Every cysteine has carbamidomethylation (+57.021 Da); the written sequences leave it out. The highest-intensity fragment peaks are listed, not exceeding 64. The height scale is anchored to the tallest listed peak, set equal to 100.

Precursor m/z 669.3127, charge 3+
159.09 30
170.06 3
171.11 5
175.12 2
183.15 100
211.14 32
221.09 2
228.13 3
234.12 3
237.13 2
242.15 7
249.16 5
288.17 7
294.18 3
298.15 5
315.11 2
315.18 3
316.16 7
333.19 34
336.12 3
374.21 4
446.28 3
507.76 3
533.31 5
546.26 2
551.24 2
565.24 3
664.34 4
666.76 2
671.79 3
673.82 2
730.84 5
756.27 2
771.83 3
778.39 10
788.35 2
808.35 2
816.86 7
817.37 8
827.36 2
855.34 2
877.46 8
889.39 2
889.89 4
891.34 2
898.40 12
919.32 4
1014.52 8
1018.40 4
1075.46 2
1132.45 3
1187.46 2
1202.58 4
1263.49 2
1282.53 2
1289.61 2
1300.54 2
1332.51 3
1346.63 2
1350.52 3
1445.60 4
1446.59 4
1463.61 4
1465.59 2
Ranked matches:
1) PIYGDNGSGMHVNMSIWK, probability 0.99
Mass error: -1.2 ppm
Explained intensity: 75%
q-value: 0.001
Protein: Glutamine synthetase (glnA, Q5LR37)
Species: Ruegeria pomeroyi
Observed mass: 2004.916 Da
Order taken from the database: P1-I2, G9-M10, W17-K18
Fragment matches:
159.09 W immonium
183.15 a2
211.14 b2
221.09 YG internal
237.13 HV internal
315.18 y2-H2O
316.16 y2-NH3
333.19 y2
336.12 YGD internal
374.21 b3
446.28 y3
507.76 y8(2+)
533.31 y4
546.26 b5
565.24 b11(2+)
671.79 b13(2+)
673.82 y12(2+)
730.84 y13(2+)
771.83 b15-H2O(2+)
778.39 y6
788.35 y14(2+)
808.35 y15-NH3(2+)
816.86 y15(2+)
817.37 y15(2+) isotope
877.46 y7
889.39 y16-H2O(2+)
889.89 y16-NH3(2+)
898.40 y16(2+)
1014.52 y8
1202.58 y10
1289.61 y11
1346.63 y12

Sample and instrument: Organisms in this study: Alteromonas macleodii and Ruegeria pomeroyi DSS-3. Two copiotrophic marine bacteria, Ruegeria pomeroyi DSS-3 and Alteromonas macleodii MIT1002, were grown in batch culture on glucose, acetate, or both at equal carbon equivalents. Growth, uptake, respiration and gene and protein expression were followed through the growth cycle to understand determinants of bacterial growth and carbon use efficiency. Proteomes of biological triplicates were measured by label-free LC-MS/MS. Sample conditions: strain: DSS-3; material: cells; medium: acetate. Proteolysis was carried out with trypsin. Instrument: Orbitrap Fusion.